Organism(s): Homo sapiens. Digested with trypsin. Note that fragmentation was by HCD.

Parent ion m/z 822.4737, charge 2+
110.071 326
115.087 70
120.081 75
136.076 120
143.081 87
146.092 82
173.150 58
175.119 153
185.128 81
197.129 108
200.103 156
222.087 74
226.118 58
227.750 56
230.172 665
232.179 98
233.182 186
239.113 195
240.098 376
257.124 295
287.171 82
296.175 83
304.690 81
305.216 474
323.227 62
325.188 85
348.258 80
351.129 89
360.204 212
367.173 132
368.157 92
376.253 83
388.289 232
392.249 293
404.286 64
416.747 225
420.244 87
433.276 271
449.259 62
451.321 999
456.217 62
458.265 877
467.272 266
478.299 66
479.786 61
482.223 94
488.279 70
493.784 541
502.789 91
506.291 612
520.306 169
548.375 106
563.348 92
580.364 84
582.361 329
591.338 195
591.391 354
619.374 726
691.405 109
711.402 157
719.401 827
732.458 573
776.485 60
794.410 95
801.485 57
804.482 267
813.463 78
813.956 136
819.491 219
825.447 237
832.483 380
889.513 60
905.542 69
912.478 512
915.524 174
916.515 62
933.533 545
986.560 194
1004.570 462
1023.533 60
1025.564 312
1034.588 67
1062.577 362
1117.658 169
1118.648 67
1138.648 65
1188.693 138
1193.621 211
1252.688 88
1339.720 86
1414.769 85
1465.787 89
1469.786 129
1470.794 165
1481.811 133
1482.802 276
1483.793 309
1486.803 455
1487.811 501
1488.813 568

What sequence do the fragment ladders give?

Precursor m/z 822.4737, charge 2+, neutral mass 1642.933 Da.

With water plus a proton (19.018) as the starting point, the y ladder from the C-terminus reads:
y1 451.321: +432.303 = K(+304.21)
y2 582.361: +131.040 = M
y3 711.402: +129.041 = E
y4 825.447: +114.045 = N
y5 912.478: +87.031 = S
y6 1025.564: +113.086 = L/I
y7 1138.648: +113.084 = L/I
y8 1252.688: +114.040 = N
Step from the final y ion to the whole peptide (MH+): 391.25 = S with the terminal +304.21

b-ion ladder, read starting at the N-terminus, from a single proton (1.007):
b1 392.249: +391.242 = S with the terminal +304.21
b2 506.291: +114.042 = N
b3 619.374: +113.083 = L/I
b4 732.458: +113.084 = L/I
b5 819.491: +87.033 = S
b6 933.533: +114.042 = N
b7 1062.577: +129.044 = E
b8 1193.621: +131.044 = M
The gap from the last b ion to the whole peptide (MH+, less water) is 432.31, which corresponds to K(+304.21)

Record: peptide [TMTpro]-SNILSNEMK[TMTpro], matched; mass 1642.921 Da, calculated. The mass differences alone cannot distinguish L from I.

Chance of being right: 90%
Peak annotations: 305.216 tag ion; 392.249 b1; 451.321 y1; 478.299 a2; 488.279 b2-H2O; 506.291 b2; 582.361 y2; 619.374 b3; 711.402 y3; 732.458 b4; 801.485 b5-H2O; 813.463 prec-H2O++; 813.956 prec-NH3++; 819.491 b5; 825.447 y4; 905.542 a6; 912.478 y5; 915.524 b6-H2O; 916.515 b6-NH3; 933.533 b6; 1025.564 y6; 1034.588 a7; 1062.577 b7; 1138.648 y7; 1193.621 b8; 1252.688 y8